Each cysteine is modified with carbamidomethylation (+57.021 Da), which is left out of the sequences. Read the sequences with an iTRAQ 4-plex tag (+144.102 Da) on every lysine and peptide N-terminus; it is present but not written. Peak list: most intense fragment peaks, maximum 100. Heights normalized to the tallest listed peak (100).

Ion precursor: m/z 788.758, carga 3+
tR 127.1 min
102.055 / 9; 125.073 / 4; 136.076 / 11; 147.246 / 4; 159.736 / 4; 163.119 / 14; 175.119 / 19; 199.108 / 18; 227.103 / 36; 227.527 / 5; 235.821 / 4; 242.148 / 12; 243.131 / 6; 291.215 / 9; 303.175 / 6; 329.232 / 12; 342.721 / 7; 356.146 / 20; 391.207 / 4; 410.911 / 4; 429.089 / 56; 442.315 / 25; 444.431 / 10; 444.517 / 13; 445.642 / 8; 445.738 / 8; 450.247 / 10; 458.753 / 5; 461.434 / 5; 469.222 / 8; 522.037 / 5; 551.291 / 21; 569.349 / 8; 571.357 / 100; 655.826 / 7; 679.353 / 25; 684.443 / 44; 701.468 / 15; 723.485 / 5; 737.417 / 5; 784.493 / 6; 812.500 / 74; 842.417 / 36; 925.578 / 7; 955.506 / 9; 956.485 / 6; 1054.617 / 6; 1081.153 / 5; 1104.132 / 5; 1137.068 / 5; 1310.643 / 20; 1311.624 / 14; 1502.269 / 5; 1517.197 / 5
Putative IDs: {"ALLELQLEPEELYQTFQR": 0.99}
Modified residues: only the fixed ones; Formula: C105[13C]3H170N25[15N]O33; Calculated monoisotopic mass: 2363.2495 Da; Intensity explained: 66%; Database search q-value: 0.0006; Species: Homo sapiens; Observed mass: 2363.252 Da
Interpreted peaks: 175.119: y_1, 303.175: y_2, 450.247: y_3, 551.291: y_4, 679.353: y_5, 842.417: y_6, 955.506: y_7, 1310.643: y_10, 655.826: y_10^2, 329.232: b_2, 442.315: b_3, 571.357: b_4, 684.443: b_5, 812.500: b_6, 925.578: b_7, 1054.617: b_8, 199.108: internal EP-CO, 227.103: internal EP, 242.148: internal LQ, 356.146: internal EPE, 102.055: imm. E, 136.076: imm. Y

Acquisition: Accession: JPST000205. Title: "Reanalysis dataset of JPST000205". Organism: Homo sapiens. Quantitative proteomics comparing a metastatic clone of the colorectal cancer cell line HCT116 with its non-metastatic parent clone. Samples were iTRAQ 4-plex labelled (metastatic: 116/117. Experimental condition: strain: HCT116; material: cells; health: colorectal cancer; itraq mix: metastatic clone (116, 117) vs non-metastatic parent clone (114, 115). Enzyme used for proteolysis: trypsin. Tandem mass spectra were obtained on LTQ Orbitrap Velos.